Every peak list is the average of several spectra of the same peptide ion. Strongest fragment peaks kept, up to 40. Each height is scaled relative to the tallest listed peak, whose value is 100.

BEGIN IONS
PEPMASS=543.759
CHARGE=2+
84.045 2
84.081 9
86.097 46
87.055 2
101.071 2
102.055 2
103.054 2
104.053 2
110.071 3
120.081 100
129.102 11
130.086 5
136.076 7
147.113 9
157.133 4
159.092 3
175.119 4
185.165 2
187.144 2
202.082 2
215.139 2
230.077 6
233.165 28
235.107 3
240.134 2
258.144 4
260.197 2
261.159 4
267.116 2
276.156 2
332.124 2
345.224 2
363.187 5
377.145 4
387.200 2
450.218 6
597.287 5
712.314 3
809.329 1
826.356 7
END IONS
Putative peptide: FLNDFSSEK (prob. 0.99)
Chemical formula: C49H71N11O17
Cleavages seen: 7 of 8
Residues whose order the peaks leave open: F1-L2
Assigned peaks:
84.045	imm(E-H2O)
84.081	imm(K-NH3)
86.097	imm(L/I)
87.055	imm(N)
102.055	imm(E)
120.081	imm(F)
129.102	y1-H2O
130.086	y1-NH3
147.113	y1
202.082	int. ND-CO
230.077	int. ND
233.165	a2
235.107	int. FS
258.144	y2-H2O
261.159	b2
276.156	y2
363.187	y3
377.145	int. NDF
450.218	y4
597.287	y5
712.314	y6
809.329	y7-NH3
826.356	y7

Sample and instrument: Sample organism: Escherichia coli. The spectra were recorded with HCD fragmentation.